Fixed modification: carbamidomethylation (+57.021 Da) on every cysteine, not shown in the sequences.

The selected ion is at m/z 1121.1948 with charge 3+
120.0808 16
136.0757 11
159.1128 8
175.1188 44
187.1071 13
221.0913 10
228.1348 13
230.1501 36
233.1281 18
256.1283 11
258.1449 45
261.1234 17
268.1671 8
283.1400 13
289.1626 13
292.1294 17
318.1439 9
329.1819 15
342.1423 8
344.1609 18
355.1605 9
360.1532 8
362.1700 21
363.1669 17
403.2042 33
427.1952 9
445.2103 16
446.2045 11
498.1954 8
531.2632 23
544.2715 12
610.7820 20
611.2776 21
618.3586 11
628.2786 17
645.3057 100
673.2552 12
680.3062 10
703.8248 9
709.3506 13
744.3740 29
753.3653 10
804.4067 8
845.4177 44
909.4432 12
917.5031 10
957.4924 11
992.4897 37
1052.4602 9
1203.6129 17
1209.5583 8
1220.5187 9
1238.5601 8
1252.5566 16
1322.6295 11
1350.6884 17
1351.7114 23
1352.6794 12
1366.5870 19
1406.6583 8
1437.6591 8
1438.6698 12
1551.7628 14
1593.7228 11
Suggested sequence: YGAATFSPEGASVVSVSSAGGLNMEFTVNQNNR, 99%
Molecular formula: C143H221N41O51S
Monoisotopic mass: 3360.5681 Da
Precursor error: -1.6 ppm
Matched intensity: 55%
Cleavages seen: 16 of 32
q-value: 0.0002
From protein: Alpha-2-macroglobulin (LOC106580937, A0ABM3DLD8)
Order taken from the database: Y1-G2, T5-F6, S7-A11, S12-V13, V14-A19, G20-N23, M24-E25
Interpreted peaks:
120.0808 16 immonium F
136.0757 11 immonium Y
159.1128 8 internal SV-CO
175.1188 44 y1
187.1071 13 internal SV
221.0913 10 b2
228.1348 13 internal LN
230.1501 36 none
233.1281 18 none
256.1283 11 none
258.1449 45 internal ASV
261.1234 17 none
268.1671 8 none
283.1400 13 none
289.1626 13 y2
292.1294 17 b3
318.1439 9 none
329.1819 15 none
342.1423 8 none
344.1609 18 none
355.1605 9 internal PEGA
360.1532 8 none
362.1700 21 none
363.1669 17 b4
403.2042 33 y3
427.1952 9 none
445.2103 16 none
446.2045 11 b5-H2O
498.1954 8 none
531.2632 23 y4
544.2715 12 none
610.7820 20 none
611.2776 21 b6
618.3586 11 none
628.2786 17 y5-NH3
645.3057 100 y5
673.2552 12 none
680.3062 10 b7-H2O
703.8248 9 none
709.3506 13 none
744.3740 29 y6
753.3653 10 none
804.4067 8 none
845.4177 44 y7
909.4432 12 none
917.5031 10 none
957.4924 11 none
992.4897 37 y8
1052.4602 9 b11
1203.6129 17 none
1209.5583 8 none
1220.5187 9 none
1238.5601 8 b13
1252.5566 16 y10
1322.6295 11 none
1350.6884 17 none
1351.7114 23 none
1352.6794 12 none
1366.5870 19 none
1406.6583 8 b15-H2O
1437.6591 8 none
1438.6698 12 none
1551.7628 14 none
1593.7228 11 y14

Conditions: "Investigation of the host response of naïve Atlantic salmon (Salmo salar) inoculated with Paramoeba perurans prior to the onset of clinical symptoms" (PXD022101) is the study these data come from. Source organism: Salmo salar. Naive Atlantic salmon were challenged with the amoeba Paramoeba perurans, the cause of amoebic gill disease, and gill and serum were sampled from unchallenged controls and at 2, 3, 4, 7, 9, 11 and 14 days post-inoculation (four fish per timepoint). Label-free proteomics compared each timepoint with naive controls to characterise the early host immune response. This deposit holds serum runs only. Serum diluted in Tris/SDS buffer, reduced with DTT, FASP clean-up, iodoacetamide alkylation, trypsin digestion, C18 StageTip desalting; 60 min C18 nanoLC gradient, Q Exactive data-dependent top-12 HCD, label-free. Digestion: trypsin. Instrument used: Q Exactive. Fragmentation used: HCD.